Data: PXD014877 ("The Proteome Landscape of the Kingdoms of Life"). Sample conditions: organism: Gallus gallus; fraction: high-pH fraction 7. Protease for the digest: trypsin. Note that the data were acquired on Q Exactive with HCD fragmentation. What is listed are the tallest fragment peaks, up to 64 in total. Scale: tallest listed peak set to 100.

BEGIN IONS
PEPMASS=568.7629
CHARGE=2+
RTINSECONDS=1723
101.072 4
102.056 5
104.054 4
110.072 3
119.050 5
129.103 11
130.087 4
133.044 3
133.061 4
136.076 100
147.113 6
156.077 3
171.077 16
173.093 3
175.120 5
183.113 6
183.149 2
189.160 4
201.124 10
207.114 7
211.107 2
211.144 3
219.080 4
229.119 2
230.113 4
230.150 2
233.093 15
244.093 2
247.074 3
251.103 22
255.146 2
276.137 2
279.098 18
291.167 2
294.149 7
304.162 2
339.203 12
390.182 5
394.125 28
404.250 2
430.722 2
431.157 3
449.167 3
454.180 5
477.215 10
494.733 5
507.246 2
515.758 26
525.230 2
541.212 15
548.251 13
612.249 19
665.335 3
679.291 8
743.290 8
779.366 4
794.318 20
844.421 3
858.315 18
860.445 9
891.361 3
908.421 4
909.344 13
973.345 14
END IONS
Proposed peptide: EVENGGM[Oxidation]LGSK, 0.75; else none of these, 0.25
Assignments: 102.056 a1, 104.054 immonium M, 129.103 y1-H2O, 130.087 y1-NH3, 147.113 y1, 201.124 a2, 211.107 b2-H2O, 229.119 b2, 291.167 y3, 404.250 y4, 665.335 y7, 779.366 y8, 844.421 y9-CH4SO, 908.421 y9